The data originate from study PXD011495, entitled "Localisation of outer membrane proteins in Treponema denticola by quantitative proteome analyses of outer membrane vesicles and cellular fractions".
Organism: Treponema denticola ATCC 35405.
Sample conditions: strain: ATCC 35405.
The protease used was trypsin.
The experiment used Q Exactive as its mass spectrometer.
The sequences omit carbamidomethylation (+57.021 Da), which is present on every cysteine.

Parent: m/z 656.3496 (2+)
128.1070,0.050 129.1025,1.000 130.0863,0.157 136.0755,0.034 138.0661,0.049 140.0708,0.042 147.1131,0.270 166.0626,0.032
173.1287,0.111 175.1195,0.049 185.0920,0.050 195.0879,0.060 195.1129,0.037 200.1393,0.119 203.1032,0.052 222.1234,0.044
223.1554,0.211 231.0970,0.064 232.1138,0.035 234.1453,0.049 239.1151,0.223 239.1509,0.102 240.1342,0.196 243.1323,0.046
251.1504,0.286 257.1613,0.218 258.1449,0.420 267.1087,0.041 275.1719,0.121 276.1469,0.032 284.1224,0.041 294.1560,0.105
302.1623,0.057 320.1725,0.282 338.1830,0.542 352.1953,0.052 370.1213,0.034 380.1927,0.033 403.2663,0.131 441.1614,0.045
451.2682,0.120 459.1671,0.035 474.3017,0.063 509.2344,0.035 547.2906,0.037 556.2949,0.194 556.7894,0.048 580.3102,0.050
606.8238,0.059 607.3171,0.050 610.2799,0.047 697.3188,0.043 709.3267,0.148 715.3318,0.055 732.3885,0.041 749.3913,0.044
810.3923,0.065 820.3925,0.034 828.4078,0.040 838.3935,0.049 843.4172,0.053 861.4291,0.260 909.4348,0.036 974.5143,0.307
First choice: VTHLEEEAKQK (prob. 99%)
Chemical formula: C56H94N16O20
Precursor mass error: +1.2 ppm
Share of listed intensity explained: 74%
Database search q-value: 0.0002
Observed mass: 1310.685 Da
Stretches of unproven order: none
Assigned peaks:
128.1070,0.050(unknown) 129.1025,1.000(y1-H2O) 130.0863,0.157(y1-NH3) 136.0755,0.034(unknown) 138.0661,0.049(unknown) 140.0708,0.042(unknown) 147.1131,0.270(y1) 166.0626,0.032(unknown)
173.1287,0.111(a2) 175.1195,0.049(unknown) 185.0920,0.050(unknown) 195.0879,0.060(unknown) 195.1129,0.037(unknown) 200.1393,0.119(internal AK) 203.1032,0.052(unknown) 222.1234,0.044(unknown)
223.1554,0.211(internal HL-CO) 231.0970,0.064(unknown) 232.1138,0.035(unknown) 234.1453,0.049(unknown) 239.1151,0.223(internal TH) 239.1509,0.102(unknown) 240.1342,0.196(unknown) 243.1323,0.046(internal LE)
251.1504,0.286(internal HL) 257.1613,0.218(y2-H2O) 258.1449,0.420(y2-NH3) 267.1087,0.041(unknown) 275.1719,0.121(y2) 276.1469,0.032(unknown) 284.1224,0.041(unknown) 294.1560,0.105(unknown)
302.1623,0.057(unknown) 320.1725,0.282(b3-H2O) 338.1830,0.542(b3) 352.1953,0.052(unknown) 370.1213,0.034(unknown) 380.1927,0.033(internal HLE) 403.2663,0.131(y3) 441.1614,0.045(unknown)
451.2682,0.120(b4) 459.1671,0.035(unknown) 474.3017,0.063(y4) 509.2344,0.035(internal HLEE) 547.2906,0.037(y9-H2O++) 556.2949,0.194(y9++) 556.7894,0.048(unknown) 580.3102,0.050(b5)
606.8238,0.059(y10++) 607.3171,0.050(unknown) 610.2799,0.047(unknown) 697.3188,0.043(unknown) 709.3267,0.148(unknown) 715.3318,0.055(unknown) 732.3885,0.041(y6) 749.3913,0.044(unknown)
810.3923,0.065(unknown) 820.3925,0.034(b7-H2O) 828.4078,0.040(unknown) 838.3935,0.049(b7) 843.4172,0.053(y7-H2O) 861.4291,0.260(y7) 909.4348,0.036(b8) 974.5143,0.307(y8)